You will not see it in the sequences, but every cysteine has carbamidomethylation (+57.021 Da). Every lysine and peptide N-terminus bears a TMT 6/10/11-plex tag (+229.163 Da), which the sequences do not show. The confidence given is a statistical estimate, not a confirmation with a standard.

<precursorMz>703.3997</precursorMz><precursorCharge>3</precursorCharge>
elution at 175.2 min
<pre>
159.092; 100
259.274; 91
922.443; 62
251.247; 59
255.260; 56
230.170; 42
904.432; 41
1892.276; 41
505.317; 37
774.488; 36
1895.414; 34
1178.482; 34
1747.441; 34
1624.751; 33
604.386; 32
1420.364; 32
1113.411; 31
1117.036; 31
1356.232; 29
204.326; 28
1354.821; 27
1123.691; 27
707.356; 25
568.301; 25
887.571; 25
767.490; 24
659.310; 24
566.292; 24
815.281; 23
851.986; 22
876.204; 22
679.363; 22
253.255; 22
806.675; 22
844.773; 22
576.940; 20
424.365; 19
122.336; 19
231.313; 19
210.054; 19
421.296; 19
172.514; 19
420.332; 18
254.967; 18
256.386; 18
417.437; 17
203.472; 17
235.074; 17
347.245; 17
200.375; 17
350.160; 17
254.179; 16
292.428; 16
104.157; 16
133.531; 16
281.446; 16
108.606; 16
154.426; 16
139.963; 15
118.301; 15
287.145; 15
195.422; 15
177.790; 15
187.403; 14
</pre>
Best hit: QEGYQSWIIGIVEK
Estimated probability: 0.90
Modified residues: only the fixed ones
Calculated monoisotopic mass: 2107.1719 Da
Error: +2.5 ppm
Matched intensity: 24%
Bonds covered: 6 of 13
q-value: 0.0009
Fragment annotation:
159.09	imm. W
230.17	tag ion
505.32	y2
604.39	y3
679.36	a4
707.36	b4
774.49	y5
887.57	y6
904.43	b6-H2O
922.44	b6

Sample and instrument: The origin of the sample is Mytilus galloprovincialis. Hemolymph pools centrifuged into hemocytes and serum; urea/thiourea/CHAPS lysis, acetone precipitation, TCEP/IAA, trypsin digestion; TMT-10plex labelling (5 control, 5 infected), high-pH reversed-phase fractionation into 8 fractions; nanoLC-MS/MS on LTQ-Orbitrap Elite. The sample: run type: fraction series; material: hemocytes; tmt mix: 5 control and 5 Vibrio splendidus infected pools; fraction: high pH fraction 6. Protein cleavage by trypsin. The data come from LTQ Orbitrap Elite.